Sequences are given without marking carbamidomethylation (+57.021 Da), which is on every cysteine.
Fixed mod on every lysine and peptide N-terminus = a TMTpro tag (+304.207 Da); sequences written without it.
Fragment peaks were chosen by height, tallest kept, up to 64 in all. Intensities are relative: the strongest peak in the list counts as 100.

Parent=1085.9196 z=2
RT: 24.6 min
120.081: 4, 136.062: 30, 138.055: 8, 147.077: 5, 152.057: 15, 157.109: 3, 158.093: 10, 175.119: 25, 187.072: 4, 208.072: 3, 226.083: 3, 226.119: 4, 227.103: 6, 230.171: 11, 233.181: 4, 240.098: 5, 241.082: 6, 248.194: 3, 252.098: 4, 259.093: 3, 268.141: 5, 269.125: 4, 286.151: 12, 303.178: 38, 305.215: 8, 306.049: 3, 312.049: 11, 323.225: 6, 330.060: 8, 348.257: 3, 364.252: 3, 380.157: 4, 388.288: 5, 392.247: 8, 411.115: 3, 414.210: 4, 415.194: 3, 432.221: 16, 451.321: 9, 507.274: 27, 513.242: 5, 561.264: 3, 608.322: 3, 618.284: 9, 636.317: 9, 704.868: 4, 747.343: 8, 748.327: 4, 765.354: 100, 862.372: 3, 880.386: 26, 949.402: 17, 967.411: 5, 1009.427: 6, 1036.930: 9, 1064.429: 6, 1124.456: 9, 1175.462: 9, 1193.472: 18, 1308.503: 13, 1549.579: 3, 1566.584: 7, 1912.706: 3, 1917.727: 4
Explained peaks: 120.081 -> immonium F, 157.109 -> y1-H2O, 158.093 -> y1-NH3, 175.119 -> y1, 187.072 -> internal-GE, 241.082 -> internal-EE-H2O, 259.093 -> internal-EE, 286.151 -> y2-NH3, 303.178 -> y2, 305.215 -> whole tag, 364.252 -> a1, 392.247 -> b1, 414.210 -> y3-H2O, 415.194 -> y3-NH3, 432.221 -> y3, 507.274 -> b2, 561.264 -> y4, 608.322 -> a3, 618.284 -> y5, 636.317 -> b3, 747.343 -> b4-H2O, 748.327 -> y6-NH3, 765.354 -> b4, 862.372 -> b5-H2O, 880.386 -> b5, 949.402 -> y8-H3PO4, 1009.427 -> b6, 1036.930 -> prec-H3PO4^2+, 1064.429 -> y9-H3PO4, 1124.456 -> b7, 1193.472 -> b8-H3PO4, 1308.503 -> b9-H3PO4, 1566.584 -> y13-H3PO4
Interpretation: SDEEDEDS(ph)DFGEEQR
Reliability: high, 99%
Elemental formula: C77[13C]7H125N20[15N]2O43P
Monoisotopic mass: 2169.8184 Da
Precursor mass error: +2.9 ppm
Intensity explained: 69%
Bonds covered: 12 of 14
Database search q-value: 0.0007
Protein: Glycerol-3-phosphate acyltransferase 1, mitochondrial (Gpam, Q61586)
Protein's organism: Mus musculus
Observed mass: 2169.825 Da

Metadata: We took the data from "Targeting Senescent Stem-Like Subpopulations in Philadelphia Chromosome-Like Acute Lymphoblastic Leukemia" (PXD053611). The origin of the sample is Mus musculus. Sample details: run type: fraction series; material: leukemia cells from xenograft; health: CRLF2-rearranged Ph-like B-cell acute lymphoblastic leukemia; treatment: ruxolitinib in vivo; extract: TiO2 phosphopeptide enrichment; mixed channels: ruxolitinib 0, 3, 7, 28, 56 days in two xenograft models; fraction: 3. The digest was prepared with trypsin. The instrument in this experiment was Q Exactive HF; ions were fragmented by HCD.